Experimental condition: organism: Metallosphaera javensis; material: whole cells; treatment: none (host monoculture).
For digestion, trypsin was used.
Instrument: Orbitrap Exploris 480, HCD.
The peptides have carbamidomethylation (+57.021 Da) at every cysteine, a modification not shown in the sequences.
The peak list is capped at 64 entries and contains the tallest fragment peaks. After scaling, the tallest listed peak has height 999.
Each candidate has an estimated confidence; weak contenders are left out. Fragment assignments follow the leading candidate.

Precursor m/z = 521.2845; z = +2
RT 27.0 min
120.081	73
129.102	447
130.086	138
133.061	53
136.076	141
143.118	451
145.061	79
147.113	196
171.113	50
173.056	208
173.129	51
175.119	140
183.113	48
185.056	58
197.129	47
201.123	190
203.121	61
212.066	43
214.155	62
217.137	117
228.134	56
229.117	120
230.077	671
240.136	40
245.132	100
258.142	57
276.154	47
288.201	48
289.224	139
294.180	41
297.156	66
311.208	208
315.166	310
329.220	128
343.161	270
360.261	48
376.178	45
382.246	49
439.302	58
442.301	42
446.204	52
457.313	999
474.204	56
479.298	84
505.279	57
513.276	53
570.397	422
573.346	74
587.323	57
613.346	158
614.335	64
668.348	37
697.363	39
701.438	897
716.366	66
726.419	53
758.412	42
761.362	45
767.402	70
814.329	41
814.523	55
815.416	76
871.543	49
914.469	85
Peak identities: 147.113 -> y1 +K | 276.154 -> y2 +E | 129.102 -> y1-H2O | 130.086 -> y1-NH3 | 258.142 -> y2-H2O | 120.081 -> immonium F | 136.076 -> immonium Y
Candidate: KFEVYVEK, 0.90
PTMs: none; Formula: C50H76N10O14; Monoisotopic mass: 1040.5542 Da; Bond coverage: 2 of 7; Observed mass: 1040.554 Da; Order not shown by the fragments: K1-V6